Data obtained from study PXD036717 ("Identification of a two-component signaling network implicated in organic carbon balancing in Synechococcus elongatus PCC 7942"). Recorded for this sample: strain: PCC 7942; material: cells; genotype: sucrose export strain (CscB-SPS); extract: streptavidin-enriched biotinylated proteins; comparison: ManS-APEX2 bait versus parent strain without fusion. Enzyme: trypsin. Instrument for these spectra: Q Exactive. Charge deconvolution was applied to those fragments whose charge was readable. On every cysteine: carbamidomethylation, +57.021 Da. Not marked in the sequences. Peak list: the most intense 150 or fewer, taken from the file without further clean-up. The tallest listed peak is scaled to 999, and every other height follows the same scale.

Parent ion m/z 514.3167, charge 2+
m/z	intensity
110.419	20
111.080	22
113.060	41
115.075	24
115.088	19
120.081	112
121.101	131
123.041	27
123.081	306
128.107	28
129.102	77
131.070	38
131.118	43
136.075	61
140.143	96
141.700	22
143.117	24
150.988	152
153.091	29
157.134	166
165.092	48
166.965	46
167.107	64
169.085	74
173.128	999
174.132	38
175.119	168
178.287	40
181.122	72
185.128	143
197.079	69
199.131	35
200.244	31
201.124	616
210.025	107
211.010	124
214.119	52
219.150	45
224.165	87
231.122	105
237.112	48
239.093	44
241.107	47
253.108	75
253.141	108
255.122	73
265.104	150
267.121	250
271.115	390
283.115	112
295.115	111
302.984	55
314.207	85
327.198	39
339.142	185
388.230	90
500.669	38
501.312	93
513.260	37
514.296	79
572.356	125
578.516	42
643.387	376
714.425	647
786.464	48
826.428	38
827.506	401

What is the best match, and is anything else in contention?
TVIAAALVNR [very strong, 99%]

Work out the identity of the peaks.
157.13 internal-IA-CO; 173.13 a2; 174.13 a2 isotope; 175.12 y1; 185.13 internal-IA; 201.12 b2; 214.12 internal-VN; 314.21 b3; 388.23 y3; 501.31 y4; 572.36 y5; 643.39 y6; 714.43 y7; 827.51 y8

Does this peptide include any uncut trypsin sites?
No.

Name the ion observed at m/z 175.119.
m/z 175.119 is assigned as y1, that is, the last residue (R), charge 1+.

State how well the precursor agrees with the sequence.
+0.3 ppm, based on a calculated m/z of 514.3166.

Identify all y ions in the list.
y1, y3, y4, y5, y6, y7 and y8.